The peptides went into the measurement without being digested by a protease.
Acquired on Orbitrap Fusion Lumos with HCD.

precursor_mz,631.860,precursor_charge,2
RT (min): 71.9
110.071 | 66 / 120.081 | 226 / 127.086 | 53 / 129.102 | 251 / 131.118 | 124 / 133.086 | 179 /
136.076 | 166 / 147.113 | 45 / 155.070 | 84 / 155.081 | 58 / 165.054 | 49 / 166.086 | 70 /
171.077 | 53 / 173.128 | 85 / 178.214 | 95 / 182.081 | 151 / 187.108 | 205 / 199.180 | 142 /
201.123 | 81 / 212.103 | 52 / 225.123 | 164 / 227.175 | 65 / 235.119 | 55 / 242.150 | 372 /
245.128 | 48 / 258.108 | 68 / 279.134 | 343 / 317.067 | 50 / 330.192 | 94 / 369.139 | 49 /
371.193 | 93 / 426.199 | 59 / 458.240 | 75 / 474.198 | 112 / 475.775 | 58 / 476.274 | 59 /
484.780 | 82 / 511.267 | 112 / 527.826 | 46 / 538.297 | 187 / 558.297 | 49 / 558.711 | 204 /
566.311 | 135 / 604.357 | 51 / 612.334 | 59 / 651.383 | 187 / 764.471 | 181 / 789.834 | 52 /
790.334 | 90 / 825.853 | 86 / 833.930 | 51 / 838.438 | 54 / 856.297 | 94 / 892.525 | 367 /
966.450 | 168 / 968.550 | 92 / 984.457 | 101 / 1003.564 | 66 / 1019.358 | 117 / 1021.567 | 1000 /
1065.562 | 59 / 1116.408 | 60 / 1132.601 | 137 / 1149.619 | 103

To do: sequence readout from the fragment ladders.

In neutral form, the 2+ precursor at m/z 631.860 has a mass of 1261.705 Da.

Reading from the C-terminal end, the y series starts at water plus a proton (19.018):
y1 182.081: +163.063 = Y
y ion 538.297: +356.216 = an open gap
y ion 651.383: +113.086 = L/I
y ion 764.471: +113.088 = L/I
y ion 892.525: +128.054 = Q
y ion 1021.567: +129.042 = E
y ion 1149.619: +128.052 = Q
Remaining mass between the last y ion and MH+: 113.09 = L/I

Reading the b ions from the N-terminus, with a proton (1.007) as the start:
b2 242.150: +241.143 = a gap (could be L/I + Q, in either order)
b3 371.193: +129.043 = E
b5 612.334: +241.141 = a gap (could be L/I + Q, in either order)
b ion 968.550: +356.216 = an open gap
Delta (MH+ - H2O - last b): 276.15 = a gap (could be L/I + Y, in either order)

From b 968.550, y 538.297 and the neutral mass: 243.13 = a gap (could be D + K, or R + S, in either order)
From b 968.550, y 182.081 and the neutral mass: 113.09 = L/I

Combined: LQEQLL{243.13}LY. These steps give only the mass of each gap. Each L may be isoleucine.

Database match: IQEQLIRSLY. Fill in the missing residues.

RS weighs 243.133, for the gap of 243.13.
The whole peptide comes to 1261.703 Da, against 1261.705 measured.

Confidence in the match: very high
Ions assigned: {"136.076": "immonium Y", "173.128": "int. SL-CO", "182.081": "y1+", "199.180": "int. LI-CO", "201.123": "int. SL", "225.123": "b2-NH3+", "227.175": "int. LI", "242.150": "b2+", "258.108": "int. QE", "371.193": "b3+", "475.775": "b8-H2O++", "476.274": "b8-H2O++ M+1", "484.780": "b8++", "538.297": "y4+", "566.311": "y9-H2O++", "612.334": "b5+", "651.383": "y5+", "764.471": "y6+", "892.525": "y7+", "968.550": "b8+", "1003.564": "y8-H2O+", "1021.567": "y8+", "1132.601": "y9-NH3+", "1149.619": "y9+"}